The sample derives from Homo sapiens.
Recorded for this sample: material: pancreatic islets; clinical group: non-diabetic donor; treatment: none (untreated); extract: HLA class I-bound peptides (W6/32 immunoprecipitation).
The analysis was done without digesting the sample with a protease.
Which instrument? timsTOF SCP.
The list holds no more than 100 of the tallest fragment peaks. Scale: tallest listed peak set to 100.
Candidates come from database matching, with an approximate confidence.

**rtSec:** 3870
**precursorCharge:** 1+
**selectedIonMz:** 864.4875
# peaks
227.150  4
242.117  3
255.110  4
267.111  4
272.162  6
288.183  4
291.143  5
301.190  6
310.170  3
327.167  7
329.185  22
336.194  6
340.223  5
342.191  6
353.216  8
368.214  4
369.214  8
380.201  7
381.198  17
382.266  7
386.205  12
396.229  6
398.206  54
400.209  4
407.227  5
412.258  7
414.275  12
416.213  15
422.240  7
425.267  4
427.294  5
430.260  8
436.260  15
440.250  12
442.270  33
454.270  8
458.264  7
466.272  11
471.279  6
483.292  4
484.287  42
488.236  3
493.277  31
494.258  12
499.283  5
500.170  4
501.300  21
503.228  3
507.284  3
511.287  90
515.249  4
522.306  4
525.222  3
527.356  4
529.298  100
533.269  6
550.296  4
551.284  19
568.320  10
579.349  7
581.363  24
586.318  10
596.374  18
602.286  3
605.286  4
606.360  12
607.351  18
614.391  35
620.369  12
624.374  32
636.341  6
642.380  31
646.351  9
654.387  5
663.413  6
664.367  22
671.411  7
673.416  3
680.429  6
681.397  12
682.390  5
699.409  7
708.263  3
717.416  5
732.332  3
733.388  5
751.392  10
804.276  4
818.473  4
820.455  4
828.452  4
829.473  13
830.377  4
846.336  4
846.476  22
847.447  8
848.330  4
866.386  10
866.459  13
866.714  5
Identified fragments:
336.194 → y3
407.227 → y4
494.258 → y5
551.284 → y6
664.367 → y7
751.392 → y8
458.264 → b5
529.298 → b6
642.380 → b7
699.409 → b8
533.269 → y6-H2O
646.351 → y7-H2O
733.388 → y8-H2O
353.216 → b4-H2O
440.250 → b5-H2O
511.287 → b6-H2O
624.374 → b7-H2O
681.397 → b8-H2O
430.260 → a5
501.300 → a6
614.391 → a7
671.411 → a8
846.476 → parent-H2O
847.447 → parent-NH3
272.162 → internal SAL
329.185 → internal IGSA
682.390 → b8-H2O isotope
Top candidate: ISIGSALGF (prob. 99%)
Chemical formula: C40H65N9O12
Calculated mass: 863.4753 Da
Precursor error: +5.7 ppm
Share of listed intensity explained: 46%
Bond coverage: 8 of 8
From protein: Aquaporin-1 (AQP1, P29972)